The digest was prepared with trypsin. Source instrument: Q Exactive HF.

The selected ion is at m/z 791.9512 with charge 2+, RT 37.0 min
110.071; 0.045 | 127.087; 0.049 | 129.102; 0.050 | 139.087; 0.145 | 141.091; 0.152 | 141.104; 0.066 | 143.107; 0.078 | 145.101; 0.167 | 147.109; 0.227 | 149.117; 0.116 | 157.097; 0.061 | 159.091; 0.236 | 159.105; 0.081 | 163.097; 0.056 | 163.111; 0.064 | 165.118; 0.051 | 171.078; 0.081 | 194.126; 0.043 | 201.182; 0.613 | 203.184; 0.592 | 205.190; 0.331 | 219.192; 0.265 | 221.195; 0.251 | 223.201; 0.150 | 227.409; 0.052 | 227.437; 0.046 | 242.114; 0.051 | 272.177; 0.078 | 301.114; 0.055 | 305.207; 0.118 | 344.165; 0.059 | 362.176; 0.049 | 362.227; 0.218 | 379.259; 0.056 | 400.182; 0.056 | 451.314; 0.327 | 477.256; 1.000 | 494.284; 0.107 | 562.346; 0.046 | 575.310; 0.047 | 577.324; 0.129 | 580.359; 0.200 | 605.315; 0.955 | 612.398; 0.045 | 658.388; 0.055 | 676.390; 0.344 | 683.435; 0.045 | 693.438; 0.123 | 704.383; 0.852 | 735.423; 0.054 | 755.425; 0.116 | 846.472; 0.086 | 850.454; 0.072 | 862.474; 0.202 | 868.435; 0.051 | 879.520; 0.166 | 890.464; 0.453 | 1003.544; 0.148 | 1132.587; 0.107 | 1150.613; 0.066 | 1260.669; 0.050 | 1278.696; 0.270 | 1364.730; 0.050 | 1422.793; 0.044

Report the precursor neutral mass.
Multiplying (m/z − 1.00728) by 2 gives a neutral mass of 1581.888 Da.

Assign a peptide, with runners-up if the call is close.
[iTRAQ8plex]-GDQVWIEK[iTRAQ8plex]
Chance of being right: 99%

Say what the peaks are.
{"immonium W": 159.09, "b1": 362.23, "y1": 451.31, "b2": 477.26, "y2-H2O": 562.35, "a3": 577.32, "y2": 580.36, "b3": 605.32, "a4": 676.39, "y3": 693.44, "b4": 704.38, "y4": 879.52, "b5": 890.46, "b6": 1003.54, "b7": 1132.59}

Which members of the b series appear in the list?
b1, b2, b3, b4, b5, b6 and b7.

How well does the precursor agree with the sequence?
A theoretical m/z of 791.9561 puts the error at -6.2 ppm.

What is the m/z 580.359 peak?
The ion at m/z 580.359 is y2, corresponding to the last 2 residues (EK), charge 1+.